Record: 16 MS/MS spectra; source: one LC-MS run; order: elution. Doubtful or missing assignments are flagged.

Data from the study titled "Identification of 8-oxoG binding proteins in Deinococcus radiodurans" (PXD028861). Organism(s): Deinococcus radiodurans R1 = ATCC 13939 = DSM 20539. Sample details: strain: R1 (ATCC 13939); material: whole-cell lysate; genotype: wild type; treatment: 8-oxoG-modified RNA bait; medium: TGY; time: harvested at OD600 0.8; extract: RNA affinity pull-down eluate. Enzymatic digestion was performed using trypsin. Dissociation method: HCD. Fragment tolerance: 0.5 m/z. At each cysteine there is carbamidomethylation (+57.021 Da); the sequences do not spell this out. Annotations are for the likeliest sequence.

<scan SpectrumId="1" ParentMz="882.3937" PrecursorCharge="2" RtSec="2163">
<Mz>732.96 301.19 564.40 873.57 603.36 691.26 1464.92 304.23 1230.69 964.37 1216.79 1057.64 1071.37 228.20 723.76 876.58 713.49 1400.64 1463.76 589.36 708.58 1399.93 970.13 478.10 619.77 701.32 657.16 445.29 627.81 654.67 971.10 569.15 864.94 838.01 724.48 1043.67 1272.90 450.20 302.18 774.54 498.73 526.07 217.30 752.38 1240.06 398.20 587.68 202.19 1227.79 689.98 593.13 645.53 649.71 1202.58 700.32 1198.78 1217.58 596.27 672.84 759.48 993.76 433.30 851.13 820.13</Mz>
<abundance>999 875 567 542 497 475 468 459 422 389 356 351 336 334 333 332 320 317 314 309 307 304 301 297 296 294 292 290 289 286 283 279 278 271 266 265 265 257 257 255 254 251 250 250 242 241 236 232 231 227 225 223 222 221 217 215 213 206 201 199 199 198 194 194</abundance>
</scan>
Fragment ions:
- y(9), 1057.64
- y(13), 1463.76
- b(2) +YH, 301.19
- b(3) +P, 398.20
- y(6)-18, 752.38
- p-18^2+, 873.57
Candidates:
- YHPHGDSSIYDAM(ox)VR: high, 90%

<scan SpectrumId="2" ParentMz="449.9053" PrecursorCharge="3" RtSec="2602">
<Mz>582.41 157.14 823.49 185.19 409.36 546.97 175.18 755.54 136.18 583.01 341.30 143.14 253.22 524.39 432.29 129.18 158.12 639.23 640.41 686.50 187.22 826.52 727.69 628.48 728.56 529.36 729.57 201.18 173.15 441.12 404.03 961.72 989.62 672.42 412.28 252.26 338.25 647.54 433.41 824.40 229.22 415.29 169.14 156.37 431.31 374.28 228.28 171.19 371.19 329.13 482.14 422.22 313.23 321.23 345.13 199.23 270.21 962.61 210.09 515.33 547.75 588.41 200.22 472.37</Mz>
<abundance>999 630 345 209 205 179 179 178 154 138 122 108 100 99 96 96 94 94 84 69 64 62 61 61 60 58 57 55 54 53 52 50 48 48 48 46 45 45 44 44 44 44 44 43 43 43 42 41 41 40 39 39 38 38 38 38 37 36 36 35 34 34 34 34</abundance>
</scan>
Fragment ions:
- y(1) +R, 175.18
- y(2) +Y, 338.25
- y(3) +A, 409.36
- y(4) +D, 524.39
- y(7) +PSD, 823.49
- y(7)^2+, 412.28
- y(9)^2+ +LR, 546.97
- y(10)^2+ +A, 582.41
- b(2) +AL, 185.19
- a(3), 228.28
- a(4), 341.30
- a(2) or y(1)-18, 157.14
- y(5) or y(11)^2+, 639.23
- Y immonium, 136.18
Candidates:
- ALALRPSDDAYR: very high, 99%

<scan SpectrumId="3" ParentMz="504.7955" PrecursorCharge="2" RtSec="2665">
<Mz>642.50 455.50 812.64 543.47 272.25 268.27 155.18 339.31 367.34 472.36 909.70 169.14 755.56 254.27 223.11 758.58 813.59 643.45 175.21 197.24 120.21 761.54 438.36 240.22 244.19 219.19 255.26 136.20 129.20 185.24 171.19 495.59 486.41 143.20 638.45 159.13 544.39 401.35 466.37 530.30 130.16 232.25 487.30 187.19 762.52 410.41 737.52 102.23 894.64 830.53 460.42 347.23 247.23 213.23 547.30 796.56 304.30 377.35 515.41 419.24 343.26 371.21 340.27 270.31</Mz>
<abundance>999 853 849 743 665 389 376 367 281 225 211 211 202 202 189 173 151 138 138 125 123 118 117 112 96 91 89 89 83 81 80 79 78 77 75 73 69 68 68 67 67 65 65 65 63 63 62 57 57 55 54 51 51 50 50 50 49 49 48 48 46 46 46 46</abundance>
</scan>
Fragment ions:
- y(1) +R, 175.21
- y(2) +P, 272.25
- y(3) +E, 401.35
- y(4) +A, 472.36
- y(5) +A, 543.47
- y(6) +V, 642.50
- y(7) +I, 755.56
- y(8) +G, 812.64
- y(9) +P, 909.70
- y(9)^2+, 455.50
- b(2) +VP, 197.24
- b(3) +G, 254.27
- b(4) +I, 367.34
- b(5) +V, 466.37
- a(2), 169.14
- a(4), 339.31
- y(5) isotope, 544.39
- y(6) isotope, 643.45
- y(8) isotope, 813.59
Candidates:
- VPGIVAAEPR: very high, 99%

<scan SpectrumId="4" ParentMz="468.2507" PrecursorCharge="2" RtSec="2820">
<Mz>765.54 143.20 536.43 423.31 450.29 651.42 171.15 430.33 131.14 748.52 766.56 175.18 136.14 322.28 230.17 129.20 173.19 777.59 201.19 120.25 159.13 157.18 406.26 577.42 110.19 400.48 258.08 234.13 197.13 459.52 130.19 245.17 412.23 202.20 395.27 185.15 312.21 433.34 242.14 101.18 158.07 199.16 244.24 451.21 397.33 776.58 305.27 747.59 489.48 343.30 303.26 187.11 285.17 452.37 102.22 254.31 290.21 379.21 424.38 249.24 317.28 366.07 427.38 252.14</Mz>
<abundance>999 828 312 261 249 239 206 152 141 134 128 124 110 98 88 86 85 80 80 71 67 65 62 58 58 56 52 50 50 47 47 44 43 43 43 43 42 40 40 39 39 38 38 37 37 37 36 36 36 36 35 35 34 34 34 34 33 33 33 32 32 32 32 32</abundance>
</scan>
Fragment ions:
- y(1) +R, 175.18
- y(2) +F, 322.28
- y(3) +T, 423.31
- y(4) +I, 536.43
- y(5) +D, 651.42
- y(6) +N, 765.54
- b(2) +AV, 171.15
- b(3) +N, 285.17
- y(1)-18, 157.18
- y(2)-17, 305.27
- y(3)-17, 406.26
- y(6)-17, 748.52
- a(2), 143.20
- F immonium, 120.25
- y(3) isotope, 424.38
- y(6) isotope, 766.56
Candidates:
- AVNDITFR: very high, 99%

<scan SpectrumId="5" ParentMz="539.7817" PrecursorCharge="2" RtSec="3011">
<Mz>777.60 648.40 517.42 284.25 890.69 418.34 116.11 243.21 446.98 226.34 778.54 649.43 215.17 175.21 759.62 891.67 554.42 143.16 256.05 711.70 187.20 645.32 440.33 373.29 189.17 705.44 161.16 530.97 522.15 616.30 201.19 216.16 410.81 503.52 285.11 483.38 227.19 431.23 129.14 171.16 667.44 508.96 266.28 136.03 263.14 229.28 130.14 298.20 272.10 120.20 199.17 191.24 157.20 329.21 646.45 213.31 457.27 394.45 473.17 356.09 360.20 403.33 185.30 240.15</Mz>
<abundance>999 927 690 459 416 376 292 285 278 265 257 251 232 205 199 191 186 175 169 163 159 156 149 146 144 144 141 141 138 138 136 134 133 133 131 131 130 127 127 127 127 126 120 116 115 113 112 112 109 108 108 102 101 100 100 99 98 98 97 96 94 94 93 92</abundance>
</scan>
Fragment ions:
- y(1) +R, 175.21
- y(4) +TAA, 418.34
- y(5) +V, 517.42
- y(6) +M, 648.40
- y(7) +E, 777.60
- y(8) +L, 890.69
- b(2) +ST, 189.17
- b(4) +LE, 431.23
- y(1)-18, 157.20
- b(2)-18, 171.16
- b(3)-18, 284.25
- a(2), 161.16
- a(4), 403.33
- p-18^2+, 530.97
- y(6) isotope, 649.43
- y(7) isotope, 778.54
- y(8) isotope, 891.67
Candidates:
- STLEMVTAAR: very high, 99%

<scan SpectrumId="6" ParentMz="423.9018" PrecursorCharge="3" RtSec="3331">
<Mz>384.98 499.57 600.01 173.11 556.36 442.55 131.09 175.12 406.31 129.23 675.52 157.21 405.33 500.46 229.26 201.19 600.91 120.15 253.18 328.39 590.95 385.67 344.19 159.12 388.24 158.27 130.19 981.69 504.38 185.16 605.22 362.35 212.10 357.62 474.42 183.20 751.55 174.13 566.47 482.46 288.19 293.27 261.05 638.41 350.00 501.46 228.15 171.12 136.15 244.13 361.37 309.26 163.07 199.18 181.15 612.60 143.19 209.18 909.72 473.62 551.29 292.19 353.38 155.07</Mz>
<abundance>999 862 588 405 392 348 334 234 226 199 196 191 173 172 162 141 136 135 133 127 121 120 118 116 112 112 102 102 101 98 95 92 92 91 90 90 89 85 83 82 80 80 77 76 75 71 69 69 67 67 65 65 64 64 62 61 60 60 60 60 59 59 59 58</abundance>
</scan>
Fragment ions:
- y(1) +R, 175.12
- y(2) +I, 288.19
- y(5)^2+ +RPN, 328.39
- y(6)^2+ +L, 384.98
- y(7)^2+ +D, 442.55
- y(9)^2+ +LD, 556.36
- y(10)^2+ +S, 600.01
- b(2) +AS, 159.12
- y(1)-18, 157.21
- y(5)-17, 638.41
- a(2), 131.09
- a(3), 244.13
- y(4) or y(8)^2+, 499.57
Candidates:
- ASLDDLRPNIR: very high, 99%

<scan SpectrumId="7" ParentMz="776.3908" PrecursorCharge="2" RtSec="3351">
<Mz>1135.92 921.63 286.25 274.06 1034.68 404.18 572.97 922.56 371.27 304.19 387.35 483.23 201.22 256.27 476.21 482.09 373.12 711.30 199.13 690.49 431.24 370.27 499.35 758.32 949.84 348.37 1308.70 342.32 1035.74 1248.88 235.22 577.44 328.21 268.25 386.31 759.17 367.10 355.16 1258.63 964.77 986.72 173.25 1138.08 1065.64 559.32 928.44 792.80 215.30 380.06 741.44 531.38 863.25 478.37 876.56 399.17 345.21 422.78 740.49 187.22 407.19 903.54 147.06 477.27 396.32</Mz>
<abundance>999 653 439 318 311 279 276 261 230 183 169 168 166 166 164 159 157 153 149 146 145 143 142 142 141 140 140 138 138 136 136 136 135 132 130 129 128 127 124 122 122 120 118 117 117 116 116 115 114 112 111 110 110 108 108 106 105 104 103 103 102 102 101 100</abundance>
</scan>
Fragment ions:
- y(1) +K, 147.06
- y(4) +TLD, 476.21
- y(5) +T, 577.44
- y(8) +ENT, 921.63
- y(9) +I, 1034.68
- y(10) +T, 1135.92
- y(11) +I, 1248.88
- b(3) +ESS, 304.19
- y(8)-18, 903.54
- b(2)-18, 199.13
- b(3)-18, 286.25
- b(4)-18, 399.17
- y(8) isotope, 922.56
- y(9) isotope, 1035.74
Candidates:
- ESSITIENTTTLDK: very high, 99%

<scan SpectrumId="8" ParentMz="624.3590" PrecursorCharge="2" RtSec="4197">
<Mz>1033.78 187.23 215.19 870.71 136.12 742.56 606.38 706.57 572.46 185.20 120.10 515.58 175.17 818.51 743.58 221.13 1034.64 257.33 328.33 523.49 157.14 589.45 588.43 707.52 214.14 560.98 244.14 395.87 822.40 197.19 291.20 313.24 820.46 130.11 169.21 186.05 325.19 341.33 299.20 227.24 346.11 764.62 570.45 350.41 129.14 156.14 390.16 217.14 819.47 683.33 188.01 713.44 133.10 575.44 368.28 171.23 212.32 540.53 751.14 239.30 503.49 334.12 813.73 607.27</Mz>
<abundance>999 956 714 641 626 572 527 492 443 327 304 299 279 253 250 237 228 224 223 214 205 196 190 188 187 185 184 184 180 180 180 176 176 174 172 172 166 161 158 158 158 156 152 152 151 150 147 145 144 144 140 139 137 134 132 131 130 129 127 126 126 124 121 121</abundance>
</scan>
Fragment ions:
- y(1) +R, 175.17
- y(5), 572.46
- y(7) +GL, 742.56
- y(8) +A, 813.73
- y(9) +G, 870.71
- y(10) +Y, 1033.78
- b(2) +TL, 215.19
- y(1)-18, 157.14
- b(2)-18, 197.19
- a(2), 187.23
- Y immonium, 136.12
- y(7) isotope, 743.58
- y(10) isotope, 1034.64
Candidates:
- TLYGAGLGIVQR: very high, 99%

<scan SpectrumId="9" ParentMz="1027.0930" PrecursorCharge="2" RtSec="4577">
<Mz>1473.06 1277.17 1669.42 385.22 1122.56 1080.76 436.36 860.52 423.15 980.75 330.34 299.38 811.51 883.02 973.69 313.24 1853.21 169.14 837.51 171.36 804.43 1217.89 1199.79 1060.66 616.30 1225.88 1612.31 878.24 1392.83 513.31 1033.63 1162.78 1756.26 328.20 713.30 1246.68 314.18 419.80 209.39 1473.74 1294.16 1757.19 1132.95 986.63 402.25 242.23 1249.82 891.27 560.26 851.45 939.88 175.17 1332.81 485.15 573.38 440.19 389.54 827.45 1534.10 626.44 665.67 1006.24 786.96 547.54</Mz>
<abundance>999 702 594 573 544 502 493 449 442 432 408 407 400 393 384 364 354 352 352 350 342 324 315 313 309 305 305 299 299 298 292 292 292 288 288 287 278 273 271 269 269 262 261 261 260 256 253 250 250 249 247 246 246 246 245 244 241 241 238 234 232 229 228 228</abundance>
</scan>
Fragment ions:
- y(1) +R, 175.17
- y(9), 837.51
- y(12) +AAT, 1080.76
- y(14) +PV, 1277.17
- y(16) +PV, 1473.06
- y(18) +PV, 1669.42
- y(20) +IA, 1853.21
- b(4), 385.22
- b(10), 973.69
- y(13)-17, 1162.78
Candidates:
- TVIAPVPVPVAATPAAPAAPSR: high, 90%

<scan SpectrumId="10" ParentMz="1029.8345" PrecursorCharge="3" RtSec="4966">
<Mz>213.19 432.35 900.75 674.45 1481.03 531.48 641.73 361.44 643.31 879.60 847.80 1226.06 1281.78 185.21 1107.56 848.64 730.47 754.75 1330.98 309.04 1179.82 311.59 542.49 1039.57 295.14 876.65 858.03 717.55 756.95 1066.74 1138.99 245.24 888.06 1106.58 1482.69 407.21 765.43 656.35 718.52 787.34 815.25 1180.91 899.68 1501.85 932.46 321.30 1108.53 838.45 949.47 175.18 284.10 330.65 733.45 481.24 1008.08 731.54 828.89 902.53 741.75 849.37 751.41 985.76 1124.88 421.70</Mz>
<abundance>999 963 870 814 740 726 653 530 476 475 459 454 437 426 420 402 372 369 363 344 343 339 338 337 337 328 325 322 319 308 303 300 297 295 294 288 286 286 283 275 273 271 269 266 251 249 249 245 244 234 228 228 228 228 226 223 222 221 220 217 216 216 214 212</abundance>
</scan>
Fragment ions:
- y(1) +R, 175.18
- y(6), 674.45
- y(8) +SD, 876.65
- y(9) +Y, 1039.57
- y(13)^2+, 730.47
- b(2) +LA, 185.21
- b(13), 1281.78
- b(13)^2+, 641.73
- b(16)^2+ +YIA, 815.25
- b(18)^2+ +AY, 932.46
- b(21)^2+ +SVY, 1106.58
- y(6)-18, 656.35
Candidates:
- LADPSKPTTAANNYIAAYSVYSDPSDTVR: high, 90%

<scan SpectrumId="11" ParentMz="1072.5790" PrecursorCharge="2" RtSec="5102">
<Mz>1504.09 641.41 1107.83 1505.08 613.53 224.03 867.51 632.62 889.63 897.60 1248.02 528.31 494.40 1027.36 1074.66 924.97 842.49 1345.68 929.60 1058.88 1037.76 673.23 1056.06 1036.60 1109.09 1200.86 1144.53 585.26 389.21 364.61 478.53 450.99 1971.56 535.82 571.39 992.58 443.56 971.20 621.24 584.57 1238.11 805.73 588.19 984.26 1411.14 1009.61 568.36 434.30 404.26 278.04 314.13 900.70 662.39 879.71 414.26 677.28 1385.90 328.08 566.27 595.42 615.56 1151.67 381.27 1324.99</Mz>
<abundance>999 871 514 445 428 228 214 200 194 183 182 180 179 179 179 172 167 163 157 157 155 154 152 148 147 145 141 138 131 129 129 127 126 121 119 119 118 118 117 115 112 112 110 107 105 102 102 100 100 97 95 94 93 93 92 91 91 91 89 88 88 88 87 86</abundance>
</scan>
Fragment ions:
- y(5), 584.57
- y(8) +PSE, 897.60
- y(10) +PL, 1107.83
- y(14), 1504.09
- b(5), 478.53
- b(6) +Y, 641.41
- b(8) +PE, 867.51
- b(10) +GL, 1037.76
- b(12) +PL, 1248.02
- b(13)^2+ +P, 673.23
- y(8)-18, 879.71
- a(6), 613.53
- y(14) isotope, 1505.08
Candidates:
- LLGGHYPEGLPLPSEPQLAR: high, 90%

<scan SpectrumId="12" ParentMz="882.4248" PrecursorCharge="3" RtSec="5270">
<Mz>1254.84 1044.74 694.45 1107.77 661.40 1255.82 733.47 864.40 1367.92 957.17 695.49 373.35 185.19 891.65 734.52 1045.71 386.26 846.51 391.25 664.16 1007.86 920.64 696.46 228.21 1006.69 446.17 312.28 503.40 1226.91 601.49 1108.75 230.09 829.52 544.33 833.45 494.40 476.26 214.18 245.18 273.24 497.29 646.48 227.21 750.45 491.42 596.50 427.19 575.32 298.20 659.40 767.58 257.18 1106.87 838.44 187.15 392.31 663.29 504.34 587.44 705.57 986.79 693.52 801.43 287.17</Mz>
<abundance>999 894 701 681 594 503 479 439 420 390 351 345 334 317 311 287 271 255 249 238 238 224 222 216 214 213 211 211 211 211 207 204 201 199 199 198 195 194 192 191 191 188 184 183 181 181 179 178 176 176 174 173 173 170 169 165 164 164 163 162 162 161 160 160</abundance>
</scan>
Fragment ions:
- y(5), 661.40
- y(7) +TE, 891.65
- y(8) +D, 1006.69
- y(9) +T, 1107.77
- y(13)^2+, 801.43
- y(16)^2+ +PVD, 957.17
- b(3) +(pyro)-QLS, 312.28
- b(5) +GQ, 497.29
- b(6) +V, 596.50
- b(7) +H, 733.47
- b(10) +PVD, 1044.74
- a(7), 705.57
- y(10) or b(12), 1254.84
- b(10) isotope, 1045.71
- y(9) isotope, 1108.75
Candidates:
- (pyro)-QLSGQVHPVDPLHFTDTEPYPER: very high, 99%

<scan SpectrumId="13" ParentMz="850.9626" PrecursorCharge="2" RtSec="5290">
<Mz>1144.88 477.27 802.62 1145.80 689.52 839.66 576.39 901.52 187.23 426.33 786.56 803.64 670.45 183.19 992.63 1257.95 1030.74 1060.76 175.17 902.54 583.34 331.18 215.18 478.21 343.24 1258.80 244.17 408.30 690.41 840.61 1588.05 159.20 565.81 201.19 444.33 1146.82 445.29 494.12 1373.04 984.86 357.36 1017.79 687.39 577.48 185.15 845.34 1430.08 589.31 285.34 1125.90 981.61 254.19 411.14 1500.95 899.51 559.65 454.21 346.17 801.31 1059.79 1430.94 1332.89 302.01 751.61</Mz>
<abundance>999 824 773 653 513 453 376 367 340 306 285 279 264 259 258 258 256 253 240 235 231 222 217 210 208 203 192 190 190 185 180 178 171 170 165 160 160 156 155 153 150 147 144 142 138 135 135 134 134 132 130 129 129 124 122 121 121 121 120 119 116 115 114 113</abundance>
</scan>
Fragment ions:
- y(1) +R, 175.17
- y(5), 477.27
- y(6) +V, 576.39
- y(7) +L, 689.52
- y(8) +I, 802.62
- y(9) +V, 901.52
- y(10) +E, 1030.74
- y(11) +N, 1144.88
- y(12) +I, 1257.95
- y(13) +D, 1373.04
- y(14) +G, 1430.08
- y(15) +A, 1500.95
- y(16) +S, 1588.05
- b(2) +LS, 201.19
- b(5) +AGD, 444.33
- b(9), 899.51
- b(11) +IL, 1125.90
- b(2)-18, 183.19
- b(3)-18, 254.19
- b(5)-18, 426.33
- a(3), 244.17
- y(5) isotope, 478.21
- y(6) isotope, 577.48
- y(7) isotope, 690.41
- y(8) isotope, 803.64
- y(9) isotope, 902.54
- y(11) isotope, 1145.80
- y(12) isotope, 1258.80
- y(14) isotope, 1430.94
Candidates:
- LSAGDINEVILVGGSTR: very high, 99%

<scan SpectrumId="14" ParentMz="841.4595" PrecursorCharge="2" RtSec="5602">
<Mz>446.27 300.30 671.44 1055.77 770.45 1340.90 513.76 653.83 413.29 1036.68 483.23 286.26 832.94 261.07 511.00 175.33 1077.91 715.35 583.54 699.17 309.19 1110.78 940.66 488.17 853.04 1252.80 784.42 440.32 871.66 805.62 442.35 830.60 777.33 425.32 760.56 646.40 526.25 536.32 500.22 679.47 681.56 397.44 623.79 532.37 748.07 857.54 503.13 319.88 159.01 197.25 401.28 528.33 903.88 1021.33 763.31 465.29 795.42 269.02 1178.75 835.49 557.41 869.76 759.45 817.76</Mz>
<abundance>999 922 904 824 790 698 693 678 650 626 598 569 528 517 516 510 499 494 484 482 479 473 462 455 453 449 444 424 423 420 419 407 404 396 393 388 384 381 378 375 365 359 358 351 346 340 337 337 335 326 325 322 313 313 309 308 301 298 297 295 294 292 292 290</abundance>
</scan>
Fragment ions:
- y(1) +R, 175.33
- y(6), 671.44
- y(7) +V, 770.45
- y(8) +V, 869.76
- y(9) +A, 940.66
- y(10) +D, 1055.77
- y(13) +DAV, 1340.90
- y(15)^2+ +VL, 777.33
- b(5), 528.33
- p-18^2+, 832.94
Candidates:
- EVLDAVDAVVGTPLQR: very high, 99%

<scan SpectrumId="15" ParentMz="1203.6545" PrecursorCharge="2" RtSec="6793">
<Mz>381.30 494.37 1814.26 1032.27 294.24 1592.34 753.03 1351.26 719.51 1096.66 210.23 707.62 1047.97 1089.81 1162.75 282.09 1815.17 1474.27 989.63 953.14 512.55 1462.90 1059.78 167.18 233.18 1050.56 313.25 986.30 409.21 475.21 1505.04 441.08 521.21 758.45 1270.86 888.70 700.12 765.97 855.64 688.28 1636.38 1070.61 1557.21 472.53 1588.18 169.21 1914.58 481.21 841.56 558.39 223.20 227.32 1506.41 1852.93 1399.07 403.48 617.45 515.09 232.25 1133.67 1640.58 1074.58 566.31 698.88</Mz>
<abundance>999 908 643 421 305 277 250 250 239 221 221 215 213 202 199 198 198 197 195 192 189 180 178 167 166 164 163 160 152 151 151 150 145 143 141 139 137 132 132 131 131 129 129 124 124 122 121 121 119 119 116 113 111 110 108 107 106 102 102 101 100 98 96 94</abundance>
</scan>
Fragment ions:
- y(3) +VER, 403.48
- y(16), 1814.26
- b(3) +(pyro)-QVA, 282.09
- b(4) +V, 381.30
- b(5) +L, 494.37
- y(9)-18, 1070.61
- y(20)-18^2+, 1089.81
- y(16) isotope, 1815.17
Candidates:
- (pyro)-QVAVLVPTTLLAEQHTATFVER: low, 60%
- another sequence or form: low, 40%

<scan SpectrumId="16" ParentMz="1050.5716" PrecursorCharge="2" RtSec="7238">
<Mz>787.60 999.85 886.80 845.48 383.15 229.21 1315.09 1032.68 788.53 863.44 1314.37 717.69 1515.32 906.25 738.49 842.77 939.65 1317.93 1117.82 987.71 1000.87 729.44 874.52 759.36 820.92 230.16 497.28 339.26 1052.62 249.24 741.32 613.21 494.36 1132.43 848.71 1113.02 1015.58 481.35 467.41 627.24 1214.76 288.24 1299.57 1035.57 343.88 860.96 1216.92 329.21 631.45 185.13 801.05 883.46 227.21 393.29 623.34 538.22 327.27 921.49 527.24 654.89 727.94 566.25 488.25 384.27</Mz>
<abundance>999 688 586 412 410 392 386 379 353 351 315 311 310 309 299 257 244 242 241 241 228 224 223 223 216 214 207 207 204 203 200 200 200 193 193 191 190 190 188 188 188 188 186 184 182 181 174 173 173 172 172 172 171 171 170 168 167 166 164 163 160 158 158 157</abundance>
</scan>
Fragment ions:
- y(2) +IR, 288.24
- y(7), 787.60
- y(8) +V, 886.80
- y(9) +I, 999.85
- y(10) +L, 1113.02
- y(12) +DS, 1315.09
- y(14) +SL, 1515.32
- b(12), 1214.76
- b(9)-18, 883.46
- y(7) isotope, 788.53
- y(9) isotope, 1000.87
Candidates:
- VQDGGESLDSLIVPAFALIR: high, 90%